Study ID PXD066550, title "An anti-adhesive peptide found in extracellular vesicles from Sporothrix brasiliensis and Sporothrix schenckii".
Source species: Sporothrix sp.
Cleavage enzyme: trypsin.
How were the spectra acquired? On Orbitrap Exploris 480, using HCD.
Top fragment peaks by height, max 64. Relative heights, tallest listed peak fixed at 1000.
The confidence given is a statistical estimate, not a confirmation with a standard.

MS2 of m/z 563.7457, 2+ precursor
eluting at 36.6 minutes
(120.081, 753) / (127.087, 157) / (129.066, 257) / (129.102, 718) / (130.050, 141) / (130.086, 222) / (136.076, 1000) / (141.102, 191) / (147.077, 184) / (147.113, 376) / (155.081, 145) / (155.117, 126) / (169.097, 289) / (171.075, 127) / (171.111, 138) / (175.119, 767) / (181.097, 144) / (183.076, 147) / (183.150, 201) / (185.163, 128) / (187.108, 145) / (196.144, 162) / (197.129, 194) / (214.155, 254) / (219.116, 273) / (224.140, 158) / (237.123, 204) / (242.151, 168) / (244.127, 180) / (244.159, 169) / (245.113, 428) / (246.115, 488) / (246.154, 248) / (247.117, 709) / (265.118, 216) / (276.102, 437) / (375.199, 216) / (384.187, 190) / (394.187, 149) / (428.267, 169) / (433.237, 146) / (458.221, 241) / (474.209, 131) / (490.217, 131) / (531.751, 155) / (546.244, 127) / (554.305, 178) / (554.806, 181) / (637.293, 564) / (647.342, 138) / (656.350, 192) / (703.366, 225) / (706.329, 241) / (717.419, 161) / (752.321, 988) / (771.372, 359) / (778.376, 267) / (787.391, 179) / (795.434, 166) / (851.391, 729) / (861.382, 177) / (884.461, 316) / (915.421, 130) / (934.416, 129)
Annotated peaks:
y1 175.119
y2 246.154
y3 375.199
y5 637.293
y6 752.321
y7 851.391
b2 129.066
b3 276.102
precursor-CH4SO++ 531.751
immonium F 120.081
ID: GAM[Oxidation]VDFDEAR, 99%
Modified residues: oxidation on M3
Chemical formula: C46H71N13O18S
Precursor error: +0.7 ppm
Bonds covered: 7 of 9
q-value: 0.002
Observed mass: 1125.477 Da